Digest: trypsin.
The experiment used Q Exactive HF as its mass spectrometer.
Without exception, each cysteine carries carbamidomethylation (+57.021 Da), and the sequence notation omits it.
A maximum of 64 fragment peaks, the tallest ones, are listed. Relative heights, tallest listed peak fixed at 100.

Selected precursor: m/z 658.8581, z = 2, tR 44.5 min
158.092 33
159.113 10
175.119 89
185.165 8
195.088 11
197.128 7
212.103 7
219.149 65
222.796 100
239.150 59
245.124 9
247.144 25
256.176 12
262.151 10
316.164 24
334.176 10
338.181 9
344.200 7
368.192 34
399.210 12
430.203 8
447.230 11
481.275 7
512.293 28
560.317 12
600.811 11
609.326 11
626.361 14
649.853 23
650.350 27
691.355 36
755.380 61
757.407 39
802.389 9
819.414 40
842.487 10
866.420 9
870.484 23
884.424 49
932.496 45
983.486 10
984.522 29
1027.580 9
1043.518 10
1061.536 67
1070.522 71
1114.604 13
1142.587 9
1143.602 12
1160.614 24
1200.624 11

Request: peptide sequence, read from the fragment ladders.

The precursor ion (m/z 658.8581, charge 2+) has a neutral mass of 1315.702 Da.

With water plus a proton (19.018) as the starting point, the y ladder from the C-terminus reads:
y1 175.119: +156.101 = R
y2 262.151: +87.032 = S
y4 447.230: +185.079 = a gap that fits A + N, or G + Q (order open)
y5 560.317: +113.087 = L/I
y6 691.355: +131.038 = M
y7 819.414: +128.059 = Q
y8 932.496: +113.082 = L/I
y9 1061.536: +129.040 = E
MH+ - last y ion: 255.17 = a gap that fits R + V (order open)

The b-ion series, read from the N-terminus, with a start of 1.007 (one proton):
b2 256.176: +255.169 = a gap that fits R + V (order open)
b 626.361: +370.185 = an unassigned stretch
b 757.407: +131.046 = M
b 870.484: +113.077 = L/I
b 984.522: +114.038 = N
b 1142.587: +158.065 = a gap that fits A + S, or G + T (order open)
From the last b ion to the whole peptide (MH+ - H2O): 156.11 = R

Given the precursor mass, the b ion at 984.522 and the y ion at 262.151 break bonds that are 71.04 apart: A

Combined: {255.169}ELQMLNASR. These steps give only the mass of each gap. L is written for L/I.

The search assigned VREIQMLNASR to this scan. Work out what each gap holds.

Gap 255.169 -> VR (255.170)
The whole peptide comes to 1315.703 Da, against 1315.702 measured.

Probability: 99%
Marked peaks: 175.119 (y1+), 1061.536 (y9+), 239.150 (b2-NH3+), 932.496 (y8+), 819.414 (y7+), 757.407 (b6+), 691.355 (y6+), 368.192 (b3-NH3+), 158.092 (y1-NH3+), 984.522 (b8+), 650.350 (parent-NH3++), 316.164 (y3-NH3+), 870.484 (b7+), 649.853 (parent-H2O++), 626.361 (b5+), 1114.604 (a10+), 256.176 (b2+), 560.317 (y5+), 609.326 (y10++), 447.230 (y4+), 600.811 (y10-NH3++), 1200.624 (y10-NH3+), 842.487 (a7+), 262.151 (y2+), 1142.587 (b10+), 245.124 (y2-NH3+), 802.389 (y7-NH3+), 430.203 (y4-NH3+), 481.275 (b4-NH3+)